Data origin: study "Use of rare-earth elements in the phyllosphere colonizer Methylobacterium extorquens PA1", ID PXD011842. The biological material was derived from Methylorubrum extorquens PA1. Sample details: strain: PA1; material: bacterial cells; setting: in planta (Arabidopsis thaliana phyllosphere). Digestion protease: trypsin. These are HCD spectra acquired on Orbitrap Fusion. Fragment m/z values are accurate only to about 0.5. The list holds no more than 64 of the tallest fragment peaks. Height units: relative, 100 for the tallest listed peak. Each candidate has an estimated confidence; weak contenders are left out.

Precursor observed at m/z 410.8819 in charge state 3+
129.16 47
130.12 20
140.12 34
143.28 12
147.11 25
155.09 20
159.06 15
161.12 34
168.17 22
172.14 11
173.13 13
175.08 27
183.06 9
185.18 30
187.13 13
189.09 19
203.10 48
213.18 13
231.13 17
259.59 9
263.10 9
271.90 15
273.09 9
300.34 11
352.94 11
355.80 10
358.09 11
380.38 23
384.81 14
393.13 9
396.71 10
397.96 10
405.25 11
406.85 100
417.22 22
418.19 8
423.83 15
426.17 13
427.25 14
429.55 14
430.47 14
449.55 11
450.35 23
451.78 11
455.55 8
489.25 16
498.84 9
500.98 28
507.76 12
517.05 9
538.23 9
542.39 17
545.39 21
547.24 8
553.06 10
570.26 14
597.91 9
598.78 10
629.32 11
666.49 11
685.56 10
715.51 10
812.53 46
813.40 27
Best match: TETSPDRPSLK, high
Mods: none
Chemical formula: C51H87N15O20
Calculated monoisotopic mass: 1229.6252 Da
Cleavages seen: 5 of 10
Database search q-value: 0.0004
Observed mass: 1229.624 Da
Residues the ladder does not order: T1-E2, D6-L10
Fragment annotation: 147.11 is y1 | 715.51 is y6 | 812.53 is y7 | 406.85 is y7++ | 450.35 is y8++ | 500.98 is y9++ | 231.13 is b2 | 129.16 is y1-H2O | 203.10 is a2 | 813.40 is y7 13C